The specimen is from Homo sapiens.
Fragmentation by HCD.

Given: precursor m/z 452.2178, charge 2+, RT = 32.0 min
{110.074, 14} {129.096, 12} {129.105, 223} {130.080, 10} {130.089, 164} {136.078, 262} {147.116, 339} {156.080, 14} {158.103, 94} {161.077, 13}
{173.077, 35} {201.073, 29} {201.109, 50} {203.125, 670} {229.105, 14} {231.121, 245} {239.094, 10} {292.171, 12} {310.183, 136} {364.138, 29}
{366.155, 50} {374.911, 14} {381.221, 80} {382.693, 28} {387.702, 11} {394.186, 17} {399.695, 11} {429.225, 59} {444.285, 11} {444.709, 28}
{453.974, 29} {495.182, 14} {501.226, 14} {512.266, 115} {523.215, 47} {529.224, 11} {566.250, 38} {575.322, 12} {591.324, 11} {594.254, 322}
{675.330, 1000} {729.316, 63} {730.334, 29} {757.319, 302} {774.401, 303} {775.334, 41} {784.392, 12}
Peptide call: Q[+0.9840]VYMAYK (prob. 55%) or QVYMAYK selected as M+1 (prob. 40%)
The extra dalton could be deamidation or an isotope peak.
From protein: Dihydropyrimidinase-related protein 1 (CRMP1, Q14194) | Location: 165-171
Annotated peaks for the first candidate:
{110.074, 14} [n/a] {129.096, 12} [n/a] {129.105, 223} [n/a] {130.080, 10} [n/a] {130.089, 164} [n/a] {136.078, 262} [Y immonium] {147.116, 339} [y1] {156.080, 14} [n/a] {158.103, 94} [n/a] {161.077, 13} [n/a]
{173.077, 35} [n/a] {201.073, 29} [n/a] {201.109, 50} [n/a] {203.125, 670} [n/a] {229.105, 14} [n/a] {231.121, 245} [n/a] {239.094, 10} [n/a] {292.171, 12} [n/a] {310.183, 136} [n/a] {364.138, 29} [n/a]
{366.155, 50} [n/a] {374.911, 14} [n/a] {381.221, 80} [n/a] {382.693, 28} [n/a] {387.702, 11} [y6++] {394.186, 17} [n/a] {399.695, 11} [n/a] {429.225, 59} [n/a] {444.285, 11} [n/a] {444.709, 28} [n/a]
{453.974, 29} [n/a] {495.182, 14} [n/a] {501.226, 14} [n/a] {512.266, 115} [n/a] {523.215, 47} [b4] {529.224, 11} [n/a] {566.250, 38} [n/a] {575.322, 12} [n/a] {591.324, 11} [n/a] {594.254, 322} [b5]
{675.330, 1000} [y5] {729.316, 63} [n/a] {730.334, 29} [n/a] {757.319, 302} [b6] {774.401, 303} [n/a] {775.334, 41} [n/a] {784.392, 12} [n/a]